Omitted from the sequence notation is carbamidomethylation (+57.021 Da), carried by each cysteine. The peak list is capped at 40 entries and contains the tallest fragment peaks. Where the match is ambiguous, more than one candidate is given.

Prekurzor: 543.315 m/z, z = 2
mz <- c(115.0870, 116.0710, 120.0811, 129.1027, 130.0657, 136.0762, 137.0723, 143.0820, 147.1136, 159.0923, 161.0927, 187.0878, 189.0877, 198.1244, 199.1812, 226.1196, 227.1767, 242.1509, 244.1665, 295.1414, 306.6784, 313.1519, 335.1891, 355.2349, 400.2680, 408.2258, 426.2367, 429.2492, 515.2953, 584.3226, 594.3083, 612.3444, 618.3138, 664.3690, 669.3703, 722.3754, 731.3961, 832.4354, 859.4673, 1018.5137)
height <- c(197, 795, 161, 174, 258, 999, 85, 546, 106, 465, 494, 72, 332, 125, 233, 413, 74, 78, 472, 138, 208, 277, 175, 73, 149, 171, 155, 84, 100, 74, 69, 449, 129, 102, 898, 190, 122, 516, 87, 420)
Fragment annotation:
mz,ion
129.10,y1-H2O
147.11,y1
199.18,a2
227.18,b2
244.17,y2
355.23,b3
618.31,y6
731.40,y7
Candidate sequences:
  ILQISTADPK, probable, 90%
Modified residues: none
Chemical formula: C48H84N12O16
Share of listed intensity explained: 13%
Bonds covered: 5 of 9
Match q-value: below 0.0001
Precursor neutral mass: 1084.615 Da

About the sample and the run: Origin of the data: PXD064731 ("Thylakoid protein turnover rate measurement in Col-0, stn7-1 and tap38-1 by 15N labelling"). The sample comes from Arabidopsis thaliana. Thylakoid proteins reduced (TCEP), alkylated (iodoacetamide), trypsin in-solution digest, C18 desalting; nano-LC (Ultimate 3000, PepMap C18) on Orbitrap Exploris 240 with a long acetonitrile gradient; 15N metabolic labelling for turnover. The sample: strain: Col-0; genotype: wild type; treatment: 15N metabolic labelling. Peptides were produced with trypsin as the protease. Data were collected with HCD fragmentation on Orbitrap Exploris 240.